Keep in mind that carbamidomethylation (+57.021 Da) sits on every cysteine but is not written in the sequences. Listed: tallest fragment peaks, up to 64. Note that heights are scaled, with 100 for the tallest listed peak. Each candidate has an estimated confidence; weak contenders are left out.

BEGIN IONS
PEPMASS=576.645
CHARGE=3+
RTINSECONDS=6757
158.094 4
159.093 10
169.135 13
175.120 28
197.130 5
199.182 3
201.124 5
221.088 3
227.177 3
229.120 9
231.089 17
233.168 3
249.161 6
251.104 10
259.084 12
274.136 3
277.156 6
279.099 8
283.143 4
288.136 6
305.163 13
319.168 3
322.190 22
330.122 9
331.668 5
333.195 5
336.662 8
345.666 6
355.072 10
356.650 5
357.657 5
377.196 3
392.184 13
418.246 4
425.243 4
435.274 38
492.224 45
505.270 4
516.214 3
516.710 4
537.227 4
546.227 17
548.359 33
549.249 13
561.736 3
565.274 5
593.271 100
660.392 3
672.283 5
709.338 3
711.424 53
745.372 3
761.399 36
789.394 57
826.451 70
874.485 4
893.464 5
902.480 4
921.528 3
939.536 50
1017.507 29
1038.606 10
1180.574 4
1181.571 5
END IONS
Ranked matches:
- RGYDTPVLDYLIFR, probability 0.99
Modified residues: none
Monoisotopic mass: 1726.9043 Da
Intensity explained: 82%
Precursor neutral mass: 1726.913 Da
Identified fragments:
- 158.094: y1-NH3
- 169.135: PV-CO internal
- 175.120: y1
- 197.130: PV internal
- 199.182: LI-CO internal
- 201.124: LD-CO internal
- 227.177: LI internal
- 229.120: LD internal
- 249.161: YL-CO internal
- 251.104: YD-CO internal
- 277.156: YL internal
- 279.099: YD internal
- 288.136: b5-H2O(2+)
- 305.163: y2-NH3
- 322.190: y2
- 336.662: b6-H2O(2+)
- 345.666: b6(2+)
- 377.196: b3
- 392.184: LDY internal
- 418.246: y3-NH3
- 425.243: PVLD internal
- 435.274: y3
- 492.224: b4
- 505.270: LDYL internal
- 548.359: y4
- 565.274: a5
- 593.271: b5
- 711.424: y5
- 761.399: a7
- 789.394: b7
- 826.451: y6
- 874.485: a8
- 902.480: b8
- 921.528: y7-H2O
- 939.536: y7
- 1017.507: b9
- 1038.606: y8
- 1180.574: b10
- 1181.571: b10 13C

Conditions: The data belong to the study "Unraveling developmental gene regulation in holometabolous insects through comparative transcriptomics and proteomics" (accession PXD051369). The sample originates from Bombyx mori. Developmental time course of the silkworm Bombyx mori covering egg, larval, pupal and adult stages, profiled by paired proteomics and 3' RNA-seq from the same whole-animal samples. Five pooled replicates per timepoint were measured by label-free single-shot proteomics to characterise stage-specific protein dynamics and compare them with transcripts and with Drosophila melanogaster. Proteolytic enzyme: trypsin. Measured on Orbitrap Exploris 480 (HCD).